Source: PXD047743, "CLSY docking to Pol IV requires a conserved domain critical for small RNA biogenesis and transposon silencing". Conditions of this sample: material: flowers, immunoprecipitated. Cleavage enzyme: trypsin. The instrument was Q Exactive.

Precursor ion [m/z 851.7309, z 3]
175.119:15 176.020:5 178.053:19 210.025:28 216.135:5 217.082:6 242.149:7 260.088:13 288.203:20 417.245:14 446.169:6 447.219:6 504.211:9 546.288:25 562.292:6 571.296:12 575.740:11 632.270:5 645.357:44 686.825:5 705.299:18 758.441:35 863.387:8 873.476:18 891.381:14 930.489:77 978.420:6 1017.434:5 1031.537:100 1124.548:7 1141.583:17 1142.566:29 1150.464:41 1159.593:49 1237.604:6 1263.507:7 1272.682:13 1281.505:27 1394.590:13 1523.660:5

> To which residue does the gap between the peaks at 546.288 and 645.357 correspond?
A residue mass of 99.068, that of valine (V), matches the observed gap of 99.069.

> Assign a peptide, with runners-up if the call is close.
GSSKSEEWSGDMLQTGDIVEEIR [confident]

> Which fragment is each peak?
175.119,y1
288.203,y2
417.245,y3
546.288,y4
645.357,y5
758.441,y6
873.476,y7
930.489,y8
1031.537,y9
1159.593,y10
1272.682,y11
447.219,b5
705.299,b7
891.381,b8
978.420,b9
1150.464,b11
575.740,b11^2
1281.505,b12
1394.590,b13
1141.583,y10-H2O
1142.566,y10-NH3
571.296,y10-H2O^2
1017.434,b10-H2O
863.387,a8
216.135,int(SK)
217.082,int(SE)
242.149,int(LQ)
260.088,int(SGD)
446.169,int(WSGD)

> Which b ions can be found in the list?
b5, b7, b8, b9, b11, b12 and b13.

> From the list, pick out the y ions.
y1, y2, y3, y4, y5, y6, y7, y8, y9, y10 and y11.

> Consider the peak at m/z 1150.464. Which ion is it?
Peak at m/z 1150.464, assigned b11: the first 11 residues (GSSKSEEWSGD), charge 1+.

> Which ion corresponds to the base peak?
Peak at m/z 1031.537, assigned y9: the last 9 residues (TGDIVEEIR), charge 1+.